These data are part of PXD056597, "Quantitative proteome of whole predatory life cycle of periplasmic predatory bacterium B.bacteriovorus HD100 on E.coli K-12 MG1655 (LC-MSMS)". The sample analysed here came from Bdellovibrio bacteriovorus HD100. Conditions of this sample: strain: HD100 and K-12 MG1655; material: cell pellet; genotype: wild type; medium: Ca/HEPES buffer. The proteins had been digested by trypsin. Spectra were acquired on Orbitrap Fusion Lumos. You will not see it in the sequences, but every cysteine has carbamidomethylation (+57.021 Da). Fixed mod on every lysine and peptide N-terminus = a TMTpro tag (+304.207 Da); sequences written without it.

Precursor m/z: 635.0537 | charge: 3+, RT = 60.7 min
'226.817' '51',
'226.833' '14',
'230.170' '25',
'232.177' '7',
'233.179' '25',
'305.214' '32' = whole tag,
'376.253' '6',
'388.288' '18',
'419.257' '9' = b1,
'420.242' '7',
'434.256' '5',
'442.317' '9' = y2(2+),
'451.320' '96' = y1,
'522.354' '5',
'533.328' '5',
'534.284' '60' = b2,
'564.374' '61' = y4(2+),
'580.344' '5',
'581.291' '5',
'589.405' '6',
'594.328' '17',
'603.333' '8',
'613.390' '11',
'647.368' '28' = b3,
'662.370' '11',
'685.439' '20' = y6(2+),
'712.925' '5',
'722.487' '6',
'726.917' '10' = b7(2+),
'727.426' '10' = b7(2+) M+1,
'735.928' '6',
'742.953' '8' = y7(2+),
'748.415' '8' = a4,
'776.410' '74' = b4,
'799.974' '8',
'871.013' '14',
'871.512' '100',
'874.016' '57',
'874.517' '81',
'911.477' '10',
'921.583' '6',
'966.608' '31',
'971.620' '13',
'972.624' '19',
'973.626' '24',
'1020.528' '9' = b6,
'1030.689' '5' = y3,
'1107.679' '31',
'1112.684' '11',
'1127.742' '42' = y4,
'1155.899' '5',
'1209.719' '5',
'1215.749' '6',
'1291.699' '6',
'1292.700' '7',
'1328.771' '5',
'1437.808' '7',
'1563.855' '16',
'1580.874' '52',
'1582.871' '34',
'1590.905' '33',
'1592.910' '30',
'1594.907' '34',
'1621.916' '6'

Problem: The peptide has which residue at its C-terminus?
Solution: That is lysine (K).

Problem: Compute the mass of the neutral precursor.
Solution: The neutral mass is 1902.139 Da, from (m/z − 1.00728) × 3.

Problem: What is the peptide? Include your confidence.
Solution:
1. NDLEPFKK	0.99

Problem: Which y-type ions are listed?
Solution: y1, y2, y3, y4, y6 and y7.

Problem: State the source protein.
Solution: Soluble lytic murein transglycosylase (Bd2711, Q6MJQ8), residues 25 to 32.